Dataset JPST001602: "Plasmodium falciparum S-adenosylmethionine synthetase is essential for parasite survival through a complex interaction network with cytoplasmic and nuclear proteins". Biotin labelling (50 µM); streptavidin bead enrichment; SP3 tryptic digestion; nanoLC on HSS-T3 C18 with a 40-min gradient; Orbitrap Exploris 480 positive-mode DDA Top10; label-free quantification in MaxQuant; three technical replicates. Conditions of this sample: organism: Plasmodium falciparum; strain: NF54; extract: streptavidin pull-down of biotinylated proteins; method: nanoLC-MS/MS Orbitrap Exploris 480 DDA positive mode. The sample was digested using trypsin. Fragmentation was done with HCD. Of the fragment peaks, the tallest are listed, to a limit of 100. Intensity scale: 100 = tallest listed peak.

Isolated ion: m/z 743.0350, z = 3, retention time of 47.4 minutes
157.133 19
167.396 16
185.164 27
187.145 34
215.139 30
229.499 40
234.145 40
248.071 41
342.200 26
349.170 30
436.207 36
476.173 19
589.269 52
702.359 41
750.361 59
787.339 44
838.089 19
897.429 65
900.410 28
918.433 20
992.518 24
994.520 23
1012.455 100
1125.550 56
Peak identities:
y2	234.145
y3	349.170
y4	436.207
y7	750.361
y8	897.429
y9	1012.455
y10	1125.550
b2	248.071
b4	476.173
b5	589.269
b6	702.359
b8	918.433
b8-H2O	900.410
internal VEL	342.200
Assignment: SC[Carbamidomethyl]VELISELALDFSNLSDSK - 99%
Modified residues: carbamidomethylation on C2
Chemical formula: C95H155N23O36S
Precursor error: +4.8 ppm
Bond coverage: 12 of 19
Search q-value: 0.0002
Stretches of unproven order: S1-C2, V3-E4, S7-E8, L9-A10, S14-L16, S19-K20